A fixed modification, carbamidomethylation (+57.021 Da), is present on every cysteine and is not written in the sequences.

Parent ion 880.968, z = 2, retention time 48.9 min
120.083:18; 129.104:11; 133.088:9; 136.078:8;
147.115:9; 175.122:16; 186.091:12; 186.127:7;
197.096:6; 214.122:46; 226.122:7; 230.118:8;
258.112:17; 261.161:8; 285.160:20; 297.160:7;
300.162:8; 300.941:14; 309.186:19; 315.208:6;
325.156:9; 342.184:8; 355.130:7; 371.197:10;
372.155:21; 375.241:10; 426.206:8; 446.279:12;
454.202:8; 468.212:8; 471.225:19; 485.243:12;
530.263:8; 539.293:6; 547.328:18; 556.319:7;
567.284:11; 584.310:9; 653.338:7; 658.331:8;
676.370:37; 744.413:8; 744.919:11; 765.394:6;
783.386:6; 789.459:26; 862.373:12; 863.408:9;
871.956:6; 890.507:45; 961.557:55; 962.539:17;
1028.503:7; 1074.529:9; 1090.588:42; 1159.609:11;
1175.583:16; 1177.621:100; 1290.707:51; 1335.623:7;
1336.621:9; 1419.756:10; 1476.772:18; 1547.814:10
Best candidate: VNAGELSEATIETATVR
Match confidence: 99%
Modifications: none
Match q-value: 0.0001
From protein: beta-N-acetylhexosaminidase (CNY62_00435, A0A1D2LK72)
Position in protein: 364-380
Species: Brochothrix thermosphacta
Order not fixed by the main ion series: V1-N2, E8-A9, T15-V16
Labelled peaks: y1 at 175.12 | internal NA at 186.09 | a2 at 186.13 | b2-NH3 at 197.10 | b2 at 214.12 | internal AGE at 258.11 | b3 at 285.16 | internal GEL at 300.16 | b4-NH3 at 325.16 | b4 at 342.18 | internal AGEL at 371.20 | internal NAGE at 372.16 | y3 at 375.24 | y4 at 446.28 | b5-NH3 at 454.20 | b5 at 471.23 | y5 at 547.33 | a6 at 556.32 | b6-NH3 at 567.28 | b6 at 584.31 | b7-H2O at 653.34 | y6 at 676.37 | y7 at 789.46 | precursor-H2O++ at 871.96 | y8 at 890.51 | y10 at 1090.59 | y11-H2O at 1159.61 | y11 at 1177.62 | y12 at 1290.71 | y13 at 1419.76 | y14 at 1476.77 | y15 at 1547.81
Probable second peptide in the scan: TAGIELTIVSNNNEER, 2+, precursor 880.46. Ions: b3 at 230.12 | y7 at 862.37 | y9 at 1074.53 | y10 at 1175.58

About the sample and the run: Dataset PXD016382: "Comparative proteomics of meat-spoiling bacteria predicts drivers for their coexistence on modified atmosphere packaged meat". Protease used: trypsin. Instrument used: Q Exactive HF-X. Fragmentation used: HCD.